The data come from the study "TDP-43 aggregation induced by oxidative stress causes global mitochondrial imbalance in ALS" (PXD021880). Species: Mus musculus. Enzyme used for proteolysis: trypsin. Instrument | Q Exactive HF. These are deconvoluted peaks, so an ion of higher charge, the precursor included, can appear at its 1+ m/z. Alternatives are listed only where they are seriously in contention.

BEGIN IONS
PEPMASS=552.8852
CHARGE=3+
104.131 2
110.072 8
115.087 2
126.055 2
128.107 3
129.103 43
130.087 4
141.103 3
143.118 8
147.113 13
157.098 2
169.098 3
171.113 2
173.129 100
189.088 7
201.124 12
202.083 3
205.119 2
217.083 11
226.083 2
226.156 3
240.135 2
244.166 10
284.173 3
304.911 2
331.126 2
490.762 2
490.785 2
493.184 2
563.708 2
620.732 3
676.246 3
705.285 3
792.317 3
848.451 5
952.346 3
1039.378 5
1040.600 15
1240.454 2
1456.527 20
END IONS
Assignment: SISENSSC(cam)SSC(pam)C(cam)HK
Probability correct: 75%
Precursor neutral mass: 1655.634 Da
Identified fragments: 110.072 imm(H) | 129.103 y1-H2O | 130.087 y1-NH3 | 147.113 y1 | 173.129 a2 | 189.088 int. SE-CO | 201.124 b2 | 202.083 int. NS | 217.083 int. SE | 284.173 y2 | 331.126 int. SEN | 563.708 y9²⁺ | 620.732 y10²⁺ | 676.246 y11-H2O²⁺ | 705.285 y5 | 792.317 y6 | 952.346 y7 | 1039.378 y8 | 1240.454 y10 | 1456.527 y12